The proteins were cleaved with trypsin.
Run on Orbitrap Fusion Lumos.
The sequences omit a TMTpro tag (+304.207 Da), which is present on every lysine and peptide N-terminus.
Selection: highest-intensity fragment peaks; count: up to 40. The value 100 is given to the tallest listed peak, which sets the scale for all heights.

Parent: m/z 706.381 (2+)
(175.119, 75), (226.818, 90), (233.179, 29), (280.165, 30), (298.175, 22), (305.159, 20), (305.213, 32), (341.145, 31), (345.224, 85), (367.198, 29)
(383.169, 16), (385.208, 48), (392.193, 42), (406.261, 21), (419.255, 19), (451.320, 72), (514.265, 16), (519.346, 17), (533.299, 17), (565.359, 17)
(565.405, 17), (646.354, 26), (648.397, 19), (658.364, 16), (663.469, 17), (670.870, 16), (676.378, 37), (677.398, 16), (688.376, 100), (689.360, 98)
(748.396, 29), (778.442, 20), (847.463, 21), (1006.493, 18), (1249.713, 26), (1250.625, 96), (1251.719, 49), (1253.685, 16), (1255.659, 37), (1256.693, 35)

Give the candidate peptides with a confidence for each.
1) TIAMGSSDGLR, 99%

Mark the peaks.
y1 +R: 175.119
y3 +GL: 345.224
y10: 1006.493
b1 +T: 406.261
b2 +I: 519.346
b5 +AMG: 778.442
b6-H2O: 847.463
intact tag: 305.213

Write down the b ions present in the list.
b1, b2 and b5.

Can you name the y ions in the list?
y1, y3 and y10.